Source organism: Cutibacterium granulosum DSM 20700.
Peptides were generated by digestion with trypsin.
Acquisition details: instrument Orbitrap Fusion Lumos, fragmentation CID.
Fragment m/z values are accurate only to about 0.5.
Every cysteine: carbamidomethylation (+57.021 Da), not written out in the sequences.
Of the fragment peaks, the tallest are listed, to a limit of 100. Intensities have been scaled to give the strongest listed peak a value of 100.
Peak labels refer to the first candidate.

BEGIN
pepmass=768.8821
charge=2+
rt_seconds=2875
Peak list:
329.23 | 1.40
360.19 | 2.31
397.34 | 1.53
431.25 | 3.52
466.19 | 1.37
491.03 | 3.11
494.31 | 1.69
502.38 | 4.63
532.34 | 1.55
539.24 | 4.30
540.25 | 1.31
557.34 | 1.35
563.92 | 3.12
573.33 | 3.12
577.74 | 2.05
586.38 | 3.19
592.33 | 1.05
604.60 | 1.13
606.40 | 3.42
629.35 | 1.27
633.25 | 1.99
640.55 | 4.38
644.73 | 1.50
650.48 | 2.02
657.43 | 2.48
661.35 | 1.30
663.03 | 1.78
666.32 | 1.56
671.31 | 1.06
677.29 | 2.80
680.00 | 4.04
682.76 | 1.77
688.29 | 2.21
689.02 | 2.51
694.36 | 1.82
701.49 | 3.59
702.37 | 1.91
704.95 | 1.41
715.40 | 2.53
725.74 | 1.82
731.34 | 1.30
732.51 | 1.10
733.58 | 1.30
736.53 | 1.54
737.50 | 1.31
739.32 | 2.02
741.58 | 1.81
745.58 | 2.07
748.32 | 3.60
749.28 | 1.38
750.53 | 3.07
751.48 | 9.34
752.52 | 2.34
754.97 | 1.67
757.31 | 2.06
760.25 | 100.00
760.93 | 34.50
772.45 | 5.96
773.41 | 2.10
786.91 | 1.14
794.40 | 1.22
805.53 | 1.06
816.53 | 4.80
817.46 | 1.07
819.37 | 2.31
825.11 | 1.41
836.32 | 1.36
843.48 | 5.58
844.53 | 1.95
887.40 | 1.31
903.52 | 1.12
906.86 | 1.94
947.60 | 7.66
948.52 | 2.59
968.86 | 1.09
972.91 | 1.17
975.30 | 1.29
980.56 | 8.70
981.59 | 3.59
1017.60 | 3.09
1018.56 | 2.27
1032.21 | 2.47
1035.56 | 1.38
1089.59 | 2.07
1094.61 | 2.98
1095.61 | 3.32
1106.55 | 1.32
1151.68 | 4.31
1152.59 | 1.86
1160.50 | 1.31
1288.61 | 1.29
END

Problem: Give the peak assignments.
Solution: 360.19 is y(3); 431.25 is y(4); 502.38 is y(5); 539.24 is b(5)-H2O; 573.33 is y(6); 640.55 is y(13)++; 677.29 is b(6)-NH3; 701.49 is y(7); 702.37 is y(7) M+1; 748.32 is b(7)-NH3; 749.28 is b(7)-NH3 M+1; 760.25 is precursor-H2O++; 772.45 is y(8); 773.41 is y(8) M+1; 819.37 is b(8)-NH3; 843.48 is y(9); 844.53 is y(9) M+1; 980.56 is y(10); 981.59 is y(10) M+1; 1017.60 is b(10)-H2O; 1089.59 is b(11)-NH3; 1095.61 is y(11)

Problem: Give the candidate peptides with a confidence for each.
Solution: QEALDHAAQAAAQGR
Certainty: high